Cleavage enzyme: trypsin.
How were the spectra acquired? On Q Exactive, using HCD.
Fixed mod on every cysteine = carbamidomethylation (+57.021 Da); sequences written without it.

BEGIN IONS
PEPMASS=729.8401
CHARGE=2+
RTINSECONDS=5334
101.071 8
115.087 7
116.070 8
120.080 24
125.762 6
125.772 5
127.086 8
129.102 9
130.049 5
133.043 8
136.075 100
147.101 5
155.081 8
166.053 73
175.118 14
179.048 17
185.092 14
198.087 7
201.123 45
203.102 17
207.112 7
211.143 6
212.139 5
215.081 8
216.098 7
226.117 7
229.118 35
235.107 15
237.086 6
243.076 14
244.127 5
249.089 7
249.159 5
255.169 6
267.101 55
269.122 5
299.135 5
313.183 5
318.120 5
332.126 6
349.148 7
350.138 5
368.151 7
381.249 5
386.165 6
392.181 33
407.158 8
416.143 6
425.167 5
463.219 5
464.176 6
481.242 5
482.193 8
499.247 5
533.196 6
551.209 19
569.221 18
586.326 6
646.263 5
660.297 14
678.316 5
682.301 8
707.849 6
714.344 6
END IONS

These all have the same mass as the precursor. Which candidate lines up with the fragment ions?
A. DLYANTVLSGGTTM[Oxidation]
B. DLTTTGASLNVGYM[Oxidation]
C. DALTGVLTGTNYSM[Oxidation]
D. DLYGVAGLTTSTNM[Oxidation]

A, that is, DLYANTVLSGGTTM[Oxidation]. Matching b and y ions: 11 for A, 2 for B, 2 for C and 4 for D.

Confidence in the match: near certain, 99%
Fragment ions: 136.08: immonium Y, 166.05: y1, 198.09: internal NT-H2O, 201.12: a2, 203.10: y2-CH4SO, 207.11: internal YA-CO, 216.10: internal NT, 229.12: b2, 235.11: internal YA, 249.09: y2-H2O, 267.10: y2, 349.15: internal YAN, 350.14: y3-H2O, 368.15: y3, 392.18: b3, 407.16: y4-H2O, 425.17: y4, 463.22: b4, 464.18: y5-H2O, 482.19: y5, 551.21: y6-H2O, 569.22: y6, 660.30: b6-H2O, 678.32: b6, 682.30: y7